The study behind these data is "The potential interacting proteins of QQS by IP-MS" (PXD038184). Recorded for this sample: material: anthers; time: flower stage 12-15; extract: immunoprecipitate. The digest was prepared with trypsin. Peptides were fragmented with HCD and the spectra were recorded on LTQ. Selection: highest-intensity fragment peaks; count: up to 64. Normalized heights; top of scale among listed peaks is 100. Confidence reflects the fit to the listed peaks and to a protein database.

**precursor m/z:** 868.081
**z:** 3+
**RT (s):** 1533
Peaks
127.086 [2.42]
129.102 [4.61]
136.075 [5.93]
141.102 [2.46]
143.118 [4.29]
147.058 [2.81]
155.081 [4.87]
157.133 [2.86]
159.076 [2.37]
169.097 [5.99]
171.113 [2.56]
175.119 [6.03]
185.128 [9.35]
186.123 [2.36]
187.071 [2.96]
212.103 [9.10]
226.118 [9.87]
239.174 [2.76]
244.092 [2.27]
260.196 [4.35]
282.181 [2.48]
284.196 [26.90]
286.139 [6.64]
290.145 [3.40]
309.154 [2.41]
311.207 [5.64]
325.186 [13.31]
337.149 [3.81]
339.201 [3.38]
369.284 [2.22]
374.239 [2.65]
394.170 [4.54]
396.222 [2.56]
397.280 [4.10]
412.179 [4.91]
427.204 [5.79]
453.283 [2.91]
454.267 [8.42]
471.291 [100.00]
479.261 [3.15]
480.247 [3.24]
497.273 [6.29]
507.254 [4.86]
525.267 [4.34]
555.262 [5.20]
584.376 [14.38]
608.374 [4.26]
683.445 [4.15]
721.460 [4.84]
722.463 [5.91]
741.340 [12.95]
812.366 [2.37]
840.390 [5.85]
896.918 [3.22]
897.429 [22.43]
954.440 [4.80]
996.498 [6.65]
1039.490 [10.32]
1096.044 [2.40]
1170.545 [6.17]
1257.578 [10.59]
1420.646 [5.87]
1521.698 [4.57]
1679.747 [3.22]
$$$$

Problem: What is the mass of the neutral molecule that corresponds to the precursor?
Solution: By the relation M = (m/z − 1.00728) × 3, M is 2601.221 Da.

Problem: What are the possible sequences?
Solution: GEGPAIGIDLGTTYSC(pam)VGVWQHDR (0.90)

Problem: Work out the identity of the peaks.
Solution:
mz,ion
175.12,y1+
290.15,y2+
427.20,y3+
555.26,y4+
741.34,y5+
897.43,y7+
996.50,y8+
1170.55,y9+
1257.58,y10+
1420.65,y11+
1521.70,y12+
1679.75,y14+
840.39,y14++
896.92,y15++
954.44,y16++
1039.49,y18++
1096.04,y19++
187.07,b2+
244.09,b3+
412.18,b5+
525.27,b6+
394.17,b5-H2O+
507.25,b6-H2O+
159.08,a2+
497.27,a6+
226.12,internal GPA
282.18,internal PAI
284.20,internal IGI
286.14,internal GID
339.20,internal GPAI
136.08,immonium Y

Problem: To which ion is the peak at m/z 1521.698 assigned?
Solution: For m/z 1521.698, the assignment is y12+: the last 12 residues (TYSCVGVWQHDR), charge 1+.

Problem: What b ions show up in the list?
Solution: b2, b3, b5 and b6.

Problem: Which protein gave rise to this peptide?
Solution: Heat shock 70 kDa protein 3 (HSP70-3, O65719), residues 5 to 28 (shared; other genes: 7).

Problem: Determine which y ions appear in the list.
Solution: y1, y2, y3, y4, y5, y7, y8, y9, y10, y11, y12, y14, y15, y16, y18 and y19.